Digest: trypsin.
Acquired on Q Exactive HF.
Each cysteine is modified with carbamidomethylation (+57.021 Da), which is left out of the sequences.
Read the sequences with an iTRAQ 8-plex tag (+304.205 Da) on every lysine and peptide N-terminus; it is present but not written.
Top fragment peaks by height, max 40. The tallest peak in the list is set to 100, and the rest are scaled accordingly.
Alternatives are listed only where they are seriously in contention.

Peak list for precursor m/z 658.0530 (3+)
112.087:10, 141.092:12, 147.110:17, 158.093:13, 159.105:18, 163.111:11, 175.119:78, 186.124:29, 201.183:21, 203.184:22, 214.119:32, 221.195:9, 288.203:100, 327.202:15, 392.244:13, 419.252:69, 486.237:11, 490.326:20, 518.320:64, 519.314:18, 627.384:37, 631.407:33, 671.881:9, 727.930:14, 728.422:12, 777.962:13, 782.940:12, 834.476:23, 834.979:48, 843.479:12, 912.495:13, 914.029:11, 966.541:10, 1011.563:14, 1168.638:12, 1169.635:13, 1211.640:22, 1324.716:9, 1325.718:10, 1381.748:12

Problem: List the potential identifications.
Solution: NVIISSAAERPLEIR (99%)

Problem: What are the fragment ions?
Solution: 112.087 (immonium R-NH3); 158.093 (y1-NH3); 175.119 (y1); 288.203 (y2); 392.244 (y6²⁺); 419.252 (b1); 490.326 (a2); 518.320 (b2); 627.384 (y5); 631.407 (b3); 727.930 (y13²⁺); 834.476 (b13-NH3²⁺); 966.541 (y8-NH3); 1211.640 (y11-NH3); 1324.716 (y12-NH3); 1325.718 (y12-NH3 iso1)

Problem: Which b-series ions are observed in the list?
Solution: b1, b2 and b3.

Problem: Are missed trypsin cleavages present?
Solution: No site was missed.

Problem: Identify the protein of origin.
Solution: Ribonuclease P protein subunit p30 (A0A8C2PGL6), residues 184 to 198; it is shared, with other genes numbering 2.

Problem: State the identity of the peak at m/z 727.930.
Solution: m/z 727.930 is identified as y13²⁺, representing the last 13 residues (IISSAAERPLEIR), charge 2+.